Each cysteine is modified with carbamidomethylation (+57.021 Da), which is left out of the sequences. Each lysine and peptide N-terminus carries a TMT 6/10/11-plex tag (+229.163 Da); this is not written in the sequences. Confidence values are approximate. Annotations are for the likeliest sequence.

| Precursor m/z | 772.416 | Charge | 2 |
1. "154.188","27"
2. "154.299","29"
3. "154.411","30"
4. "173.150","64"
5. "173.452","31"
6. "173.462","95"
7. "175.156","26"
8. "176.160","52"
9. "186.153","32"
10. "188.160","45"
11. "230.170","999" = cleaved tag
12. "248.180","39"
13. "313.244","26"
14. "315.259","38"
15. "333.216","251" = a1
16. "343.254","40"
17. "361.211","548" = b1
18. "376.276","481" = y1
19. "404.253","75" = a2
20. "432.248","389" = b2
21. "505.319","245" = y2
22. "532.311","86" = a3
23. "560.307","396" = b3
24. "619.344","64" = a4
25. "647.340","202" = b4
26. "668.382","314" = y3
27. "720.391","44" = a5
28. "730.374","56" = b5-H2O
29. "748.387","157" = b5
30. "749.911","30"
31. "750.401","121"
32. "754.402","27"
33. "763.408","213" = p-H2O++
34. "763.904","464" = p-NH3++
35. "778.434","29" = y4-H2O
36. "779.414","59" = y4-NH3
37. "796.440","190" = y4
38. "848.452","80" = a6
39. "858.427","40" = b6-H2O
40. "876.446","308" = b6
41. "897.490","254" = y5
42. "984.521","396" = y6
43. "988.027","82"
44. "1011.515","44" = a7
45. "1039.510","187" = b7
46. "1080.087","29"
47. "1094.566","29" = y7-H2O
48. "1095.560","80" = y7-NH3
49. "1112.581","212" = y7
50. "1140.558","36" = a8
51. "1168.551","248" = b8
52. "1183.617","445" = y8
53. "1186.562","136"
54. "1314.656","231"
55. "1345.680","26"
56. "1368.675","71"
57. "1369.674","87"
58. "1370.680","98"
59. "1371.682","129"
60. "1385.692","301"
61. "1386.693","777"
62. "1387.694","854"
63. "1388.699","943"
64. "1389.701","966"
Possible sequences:
#1 MAQSTQYEK	99%
Elemental formula: C61[13C]8H112N14[15N]2O21S
Calculated mass: 1542.8118 Da
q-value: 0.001
Cleavage: one end was not made by the enzyme

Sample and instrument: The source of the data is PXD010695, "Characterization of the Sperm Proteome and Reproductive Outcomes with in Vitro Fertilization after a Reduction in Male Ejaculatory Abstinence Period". Organism: Homo sapiens. Proteins were proteolysed with trypsin. For these measurements the instrument was Orbitrap Fusion and fragmentation was done by HCD.